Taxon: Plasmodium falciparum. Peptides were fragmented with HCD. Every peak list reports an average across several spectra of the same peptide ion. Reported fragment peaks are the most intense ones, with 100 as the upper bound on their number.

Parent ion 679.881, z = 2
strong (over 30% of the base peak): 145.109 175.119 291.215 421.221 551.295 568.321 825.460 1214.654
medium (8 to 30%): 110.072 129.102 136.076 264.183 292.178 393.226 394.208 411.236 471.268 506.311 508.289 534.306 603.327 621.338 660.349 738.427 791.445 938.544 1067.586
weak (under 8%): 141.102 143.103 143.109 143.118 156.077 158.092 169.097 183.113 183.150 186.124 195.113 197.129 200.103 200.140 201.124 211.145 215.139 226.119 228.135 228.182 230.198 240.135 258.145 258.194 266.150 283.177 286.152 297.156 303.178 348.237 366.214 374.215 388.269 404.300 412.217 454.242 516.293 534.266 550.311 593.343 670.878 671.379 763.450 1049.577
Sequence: [+144.1021]-FELSGIPPAQR
Reliability: 99%
Runners-up: -
Mods: an iTRAQ 4-plex tag on the N-terminus
Calculated monoisotopic mass: 1357.7476 Da
Bond coverage: 9 of 10
Stretches of unproven order: G5-I6
Peak labels:
| m/z | ion |
|---|---|
| 141.102 | int. PA-CO |
| 145.109 | tag ion |
| 158.092 | y1-NH3 |
| 169.097 | int. PA |
| 175.119 | y1 |
| 183.113 | int. LS-H2O |
| 183.150 | int. IP-CO |
| 195.113 | int. PP |
| 200.103 | int. AQ |
| 201.124 | int. LS |
| 211.145 | int. IP |
| 240.135 | int. LSG-H2O |
| 258.145 | int. LSG |
| 264.183 | a1 |
| 266.150 | int. PPA |
| 286.152 | y2-NH3 |
| 292.178 | b1 |
| 297.156 | int. PAQ |
| 303.178 | y2 |
| 374.215 | y3 |
| 393.226 | a2 |
| 394.208 | int. PPAQ |
| 421.221 | b2 |
| 454.242 | y4-NH3 |
| 471.268 | y4 |
| 506.311 | a3 |
| 516.293 | b3-H2O |
| 534.306 | b3 |
| 551.295 | y5-NH3 |
| 568.321 | y5 |
| 593.343 | a4 |
| 603.327 | b4-H2O |
| 621.338 | b4 |
| 660.349 | b5-H2O |
| 670.878 | precursor-H2O++ |
| 671.379 | precursor-H2O++ M+1 |
| 738.427 | y7 |
| 763.450 | a6 |
| 791.445 | b6 |
| 825.460 | y8 |
| 938.544 | y9 |
| 1049.577 | y10-H2O |
| 1067.586 | y10 |